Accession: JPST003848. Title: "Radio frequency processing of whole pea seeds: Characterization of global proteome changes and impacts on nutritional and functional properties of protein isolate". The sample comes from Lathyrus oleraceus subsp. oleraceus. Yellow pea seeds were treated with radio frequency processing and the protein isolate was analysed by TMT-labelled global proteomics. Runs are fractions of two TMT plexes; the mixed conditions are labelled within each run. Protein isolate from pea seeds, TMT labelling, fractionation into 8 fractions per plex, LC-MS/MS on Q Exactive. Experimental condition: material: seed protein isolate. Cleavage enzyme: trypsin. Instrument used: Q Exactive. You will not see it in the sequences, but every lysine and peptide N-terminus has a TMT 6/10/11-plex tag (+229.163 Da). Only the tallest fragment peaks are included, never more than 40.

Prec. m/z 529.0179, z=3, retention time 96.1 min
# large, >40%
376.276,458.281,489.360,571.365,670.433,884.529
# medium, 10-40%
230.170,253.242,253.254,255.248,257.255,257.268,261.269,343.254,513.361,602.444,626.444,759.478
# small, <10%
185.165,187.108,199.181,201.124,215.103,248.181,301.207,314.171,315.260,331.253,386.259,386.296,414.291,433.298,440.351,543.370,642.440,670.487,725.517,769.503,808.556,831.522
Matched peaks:
| m/z | ion |
|---|---|
| 376.276 | y(1) +K |
| 489.360 | y(2) +I |
| 602.444 | y(3) +L |
| 343.254 | b(1) +I |
| 458.281 | b(2) +D |
| 571.365 | b(3) +L |
| 670.433 | b(4) +V |
| 769.503 | b(5) +V |
| 884.529 | b(6) +D |
| 315.260 | a(1) |
| 543.370 | a(3) |
| 642.440 | a(4) |
| 187.108 | internal-VD-CO |
| 215.103 | internal-VD |
| 314.171 | internal-VVD |
| 230.170 | intact tag |
Match: IDLVVDVLIK
Reliability: 99%
Precursor error: +3.2 ppm | Backbone bonds with an ion: 9 of 9 | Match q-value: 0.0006 | Protein's organism: Pisum sativum | Order not fixed by the main ion series: none